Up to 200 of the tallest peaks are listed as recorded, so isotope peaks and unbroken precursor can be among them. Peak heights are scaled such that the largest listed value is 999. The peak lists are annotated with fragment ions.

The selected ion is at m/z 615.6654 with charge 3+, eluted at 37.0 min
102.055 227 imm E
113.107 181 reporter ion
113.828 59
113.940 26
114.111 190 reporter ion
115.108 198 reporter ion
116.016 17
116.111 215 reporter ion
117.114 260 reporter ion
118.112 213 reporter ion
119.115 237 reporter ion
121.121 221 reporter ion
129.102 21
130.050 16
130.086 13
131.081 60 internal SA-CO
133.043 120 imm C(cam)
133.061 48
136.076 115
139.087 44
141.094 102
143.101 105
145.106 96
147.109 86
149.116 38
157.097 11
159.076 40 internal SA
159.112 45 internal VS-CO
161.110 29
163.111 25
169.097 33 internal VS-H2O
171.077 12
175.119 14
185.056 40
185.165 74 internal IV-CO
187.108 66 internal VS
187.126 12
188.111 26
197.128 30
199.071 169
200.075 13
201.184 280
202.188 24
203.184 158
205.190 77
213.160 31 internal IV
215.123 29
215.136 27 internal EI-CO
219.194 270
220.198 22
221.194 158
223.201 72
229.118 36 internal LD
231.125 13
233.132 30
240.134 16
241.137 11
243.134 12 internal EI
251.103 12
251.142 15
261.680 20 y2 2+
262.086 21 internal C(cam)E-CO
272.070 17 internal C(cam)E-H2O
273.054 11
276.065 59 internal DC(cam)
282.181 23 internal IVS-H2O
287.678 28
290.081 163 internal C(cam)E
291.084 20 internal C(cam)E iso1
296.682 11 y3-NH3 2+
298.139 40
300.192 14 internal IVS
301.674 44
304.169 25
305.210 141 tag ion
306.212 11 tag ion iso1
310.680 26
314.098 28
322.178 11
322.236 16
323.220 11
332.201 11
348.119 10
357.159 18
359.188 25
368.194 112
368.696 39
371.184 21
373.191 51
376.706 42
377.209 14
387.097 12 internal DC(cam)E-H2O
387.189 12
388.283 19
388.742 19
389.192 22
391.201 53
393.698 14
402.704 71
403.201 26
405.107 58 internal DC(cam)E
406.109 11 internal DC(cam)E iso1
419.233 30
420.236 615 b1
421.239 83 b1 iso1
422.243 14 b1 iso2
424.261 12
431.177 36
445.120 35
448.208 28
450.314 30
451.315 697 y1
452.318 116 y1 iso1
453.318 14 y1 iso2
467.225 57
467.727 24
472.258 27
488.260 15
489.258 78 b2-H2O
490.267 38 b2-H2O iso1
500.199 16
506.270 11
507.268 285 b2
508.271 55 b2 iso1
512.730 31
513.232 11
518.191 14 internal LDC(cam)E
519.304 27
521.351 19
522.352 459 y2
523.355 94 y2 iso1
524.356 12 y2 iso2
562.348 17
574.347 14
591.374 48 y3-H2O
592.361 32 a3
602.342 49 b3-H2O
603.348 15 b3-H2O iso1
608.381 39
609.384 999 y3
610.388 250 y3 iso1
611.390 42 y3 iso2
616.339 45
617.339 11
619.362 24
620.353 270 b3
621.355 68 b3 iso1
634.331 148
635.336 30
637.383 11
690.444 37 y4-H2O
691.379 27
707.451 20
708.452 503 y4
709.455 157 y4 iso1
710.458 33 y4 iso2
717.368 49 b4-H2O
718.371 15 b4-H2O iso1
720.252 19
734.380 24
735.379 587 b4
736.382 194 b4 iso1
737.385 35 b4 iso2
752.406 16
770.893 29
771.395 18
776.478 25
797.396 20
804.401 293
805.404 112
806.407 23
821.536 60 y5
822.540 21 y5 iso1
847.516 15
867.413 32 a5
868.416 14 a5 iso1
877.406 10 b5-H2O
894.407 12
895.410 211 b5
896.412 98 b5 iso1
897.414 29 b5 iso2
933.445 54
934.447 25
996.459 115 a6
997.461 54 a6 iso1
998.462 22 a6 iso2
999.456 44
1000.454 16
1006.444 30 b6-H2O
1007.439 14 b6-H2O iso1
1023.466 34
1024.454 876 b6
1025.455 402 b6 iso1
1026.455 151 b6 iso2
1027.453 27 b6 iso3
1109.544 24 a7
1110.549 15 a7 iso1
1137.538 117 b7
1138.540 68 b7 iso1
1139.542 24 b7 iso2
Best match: (itraq8)-N(deam)SLDC(cam)EIVSAK(itraq8)
Probability: 99%
Close rivals: nothing close
Mods: an iTRAQ 8-plex tag on the N-terminus, deamidation on N1, carbamidomethylation on C5 and an iTRAQ 8-plex tag on K11
Theoretical neutral mass: 1843.9811 Da
Precursor error: -3.6 ppm
Bond coverage: 10 of 10
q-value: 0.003
Protein: Adenylyl cyclase-associated protein 1 (Cap1, Q08163)
Position in protein: 422-432
Observed mass: 1843.974 Da
Order not shown by the fragments: none

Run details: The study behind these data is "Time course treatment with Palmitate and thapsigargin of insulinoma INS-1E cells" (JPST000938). Species: Rattus rattus. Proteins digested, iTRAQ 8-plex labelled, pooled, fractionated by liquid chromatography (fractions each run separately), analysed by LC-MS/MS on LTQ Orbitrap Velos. Sample details: material: INS-1E insulinoma cells; strain: INS-1E. The sample was digested using trypsin. Instrument = LTQ Orbitrap Velos; fragmentation = HCD.